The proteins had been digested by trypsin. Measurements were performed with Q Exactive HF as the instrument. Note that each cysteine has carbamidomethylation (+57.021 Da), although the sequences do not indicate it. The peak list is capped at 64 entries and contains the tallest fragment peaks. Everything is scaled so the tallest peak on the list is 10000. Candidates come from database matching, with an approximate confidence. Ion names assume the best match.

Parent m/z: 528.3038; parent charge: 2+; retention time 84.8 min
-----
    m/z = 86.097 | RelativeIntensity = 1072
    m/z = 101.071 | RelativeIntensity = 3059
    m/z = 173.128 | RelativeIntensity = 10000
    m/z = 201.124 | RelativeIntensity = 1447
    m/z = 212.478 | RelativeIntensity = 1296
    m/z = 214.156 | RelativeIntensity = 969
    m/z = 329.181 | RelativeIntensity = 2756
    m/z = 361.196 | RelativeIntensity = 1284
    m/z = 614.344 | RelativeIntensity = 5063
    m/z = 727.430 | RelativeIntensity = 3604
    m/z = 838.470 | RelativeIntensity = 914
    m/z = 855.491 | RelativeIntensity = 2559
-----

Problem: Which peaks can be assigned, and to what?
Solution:
- 86.097: immonium L/I
- 101.071: immonium Q
- 173.128: a2
- 201.124: b2
- 329.181: b3
- 361.196: y2
- 614.344: y5
- 727.430: y6
- 838.470: y7-NH3
- 855.491: y7

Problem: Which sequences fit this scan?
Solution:
#1 SIQIGPVWR (99%)

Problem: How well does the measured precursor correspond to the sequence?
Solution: Compared with the calculated m/z (528.3035), the error amounts to +0.6 ppm.

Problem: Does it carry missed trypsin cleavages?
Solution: Zero missed sites.

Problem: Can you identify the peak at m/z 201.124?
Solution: Peak at m/z 201.124, assigned b2: the first 2 residues (SI), charge 1+.

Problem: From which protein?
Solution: Histidine--tRNA ligase (hisS, A0A4Y4BCP7, Microbacterium maritypicum), residues 116 to 124; number of other genes with the same peptide: 1.